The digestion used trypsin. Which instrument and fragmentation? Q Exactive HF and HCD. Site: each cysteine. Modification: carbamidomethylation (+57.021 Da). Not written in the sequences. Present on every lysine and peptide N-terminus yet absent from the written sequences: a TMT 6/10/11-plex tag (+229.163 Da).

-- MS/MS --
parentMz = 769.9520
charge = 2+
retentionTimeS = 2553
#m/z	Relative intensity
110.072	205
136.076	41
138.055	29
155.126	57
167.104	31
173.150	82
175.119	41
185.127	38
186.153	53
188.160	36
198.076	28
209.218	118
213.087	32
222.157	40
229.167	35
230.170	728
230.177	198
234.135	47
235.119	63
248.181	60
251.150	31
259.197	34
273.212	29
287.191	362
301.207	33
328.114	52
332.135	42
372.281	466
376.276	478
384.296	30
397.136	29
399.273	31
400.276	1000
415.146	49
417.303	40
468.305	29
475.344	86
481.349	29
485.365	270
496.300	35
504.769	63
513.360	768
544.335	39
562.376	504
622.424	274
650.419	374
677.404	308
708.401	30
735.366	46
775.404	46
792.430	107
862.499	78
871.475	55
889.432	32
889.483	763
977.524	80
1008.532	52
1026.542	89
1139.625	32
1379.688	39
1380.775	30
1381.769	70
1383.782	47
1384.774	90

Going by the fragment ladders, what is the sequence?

Precursor: m/z 769.9520; charge: 2+; neutral mass: 1537.889 Da.

The y series is read from the C-terminus and starts from water plus a proton (19.018):
y1 376.276: +357.258 = K(+229.16)
y2 475.344: +99.068 = V
y3 562.376: +87.032 = S
y4 677.404: +115.028 = D
y5 792.430: +115.026 = D
y6 889.483: +97.053 = P
y7 1026.542: +137.059 = H
y8 1139.625: +113.083 = L/I
Last y ion to MH+: 399.27 = a mass that would fit A + V, or G + L/I, after taking off the terminal +229.16

From a start of one proton (1.007), the b ions read from the N-terminal end:
b1 287.191: +286.184 = G with the terminal +229.16
b2 400.276: +113.085 = L/I
b3 513.360: +113.084 = L/I
b4 650.419: +137.059 = H
b6 862.499: +212.080 = a mass that would fit D + P
b7 977.524: +115.025 = D
Step from the final b ion to the whole peptide (MH+ - H2O): 543.36 = an unread stretch

Match: GLIHPDDSVK, calculated mass 1537.887 Da. The mass differences alone cannot distinguish L from I.

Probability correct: 99%
Identified fragments:
400.276  b2
513.360  b3
889.483  y6
230.170  tag ion
562.376  y3
376.276  y1
372.281  a2
650.419  b4
287.191  b1
677.404  y4
622.424  a4
485.365  a3
110.072  Imm-H
792.430  y5
1026.542  y7
475.344  y2
977.524  b7
862.499  b6
504.769  y7-18(2+)
235.119  int. HP
871.475  y6-18
1008.532  y7-18
328.114  int. PDD
415.146  int. PDDS
775.404  y5-17
259.197  a1
1139.625  y8
213.087  int. PD
251.150  int. IH